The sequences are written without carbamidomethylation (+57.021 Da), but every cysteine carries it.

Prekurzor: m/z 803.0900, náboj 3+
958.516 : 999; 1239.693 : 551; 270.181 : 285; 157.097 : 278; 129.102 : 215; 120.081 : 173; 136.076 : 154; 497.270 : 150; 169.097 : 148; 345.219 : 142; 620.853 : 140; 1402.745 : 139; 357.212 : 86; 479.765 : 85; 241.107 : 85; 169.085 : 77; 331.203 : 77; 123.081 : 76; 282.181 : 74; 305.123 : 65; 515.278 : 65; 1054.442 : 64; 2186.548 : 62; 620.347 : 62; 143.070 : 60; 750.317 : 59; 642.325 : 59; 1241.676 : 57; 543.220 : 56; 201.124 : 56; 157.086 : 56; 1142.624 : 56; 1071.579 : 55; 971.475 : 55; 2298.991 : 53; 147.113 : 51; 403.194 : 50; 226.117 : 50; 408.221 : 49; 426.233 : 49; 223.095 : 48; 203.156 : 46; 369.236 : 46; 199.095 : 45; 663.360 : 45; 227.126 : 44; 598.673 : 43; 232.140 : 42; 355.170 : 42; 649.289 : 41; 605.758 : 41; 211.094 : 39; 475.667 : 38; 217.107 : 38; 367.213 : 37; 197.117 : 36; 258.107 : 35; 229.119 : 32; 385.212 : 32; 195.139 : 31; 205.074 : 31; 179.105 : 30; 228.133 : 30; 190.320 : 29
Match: [Carbamyl]-LLSSAFDEVYPALPSDVQTAIK
Estimated probability: 90%
PTMs: carbamylation on the N-terminus; Error: +6.8 ppm; Explained intensity: 62%; Bond coverage: 9 of 21; Species: Homo sapiens; Order not shown by the fragments: S4-A5, F6-V9, A12-L13, P14-I21
Interpreted peaks: 958.52 y9, 1239.69 y12, 270.18 b2, 157.10 b1, 129.10 a1, 120.08 immonium F, 136.08 immonium Y, 497.27 b5-H2O, 169.10 int. PA, 1402.75 y13, 357.21 b3, 479.77 y9 2+, 282.18 int. PAL, 515.28 b5, 620.35 y12 2+, 201.12 int. LS, 1142.62 y11, 147.11 y1, 426.23 b4-H2O, 229.12 int. EV, 228.13 int. VQ

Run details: The analysed material came from Homo sapiens. Recorded for this sample: run type: fraction series; strain: HEK293; material: cells; fraction: 02. Proteins were proteolysed with trypsin. Fragmentation by HCD.